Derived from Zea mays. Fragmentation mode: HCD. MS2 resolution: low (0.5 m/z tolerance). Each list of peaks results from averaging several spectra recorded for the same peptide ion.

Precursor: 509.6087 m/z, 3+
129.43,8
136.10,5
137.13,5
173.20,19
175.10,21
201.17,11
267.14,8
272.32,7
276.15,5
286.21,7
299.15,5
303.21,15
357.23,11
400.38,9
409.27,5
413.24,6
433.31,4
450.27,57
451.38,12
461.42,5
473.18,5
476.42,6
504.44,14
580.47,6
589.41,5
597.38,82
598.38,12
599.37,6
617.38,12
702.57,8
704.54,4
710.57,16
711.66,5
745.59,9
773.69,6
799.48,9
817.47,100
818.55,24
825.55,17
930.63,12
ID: SLRFPTDIFFQR
P(correct): 0.99
Modified residues: none
Molecular formula: C72H107N19O18
Monoisotopic mass: 1525.8041 Da
Intensity explained: 85%
Cleavages seen: 9 of 11
Peak assignments:
- a2, 173.20
- y1, 175.10
- b2, 201.17
- y2-NH3, 286.21
- y4++, 299.15
- y2, 303.21
- b3, 357.23
- b7-H2O++, 400.38
- b7++, 409.27
- y6++, 413.24
- y3-NH3, 433.31
- y3, 450.27
- y3 M+1, 451.38
- a4, 476.42
- b4, 504.44
- y4-NH3, 580.47
- y4, 597.38
- y4 M+1, 598.38
- b6, 702.57
- y5, 710.57
- y5 M+1, 711.66
- b7-H2O, 799.48
- b7, 817.47
- b7 M+1, 818.55
- y6, 825.55
- b8, 930.63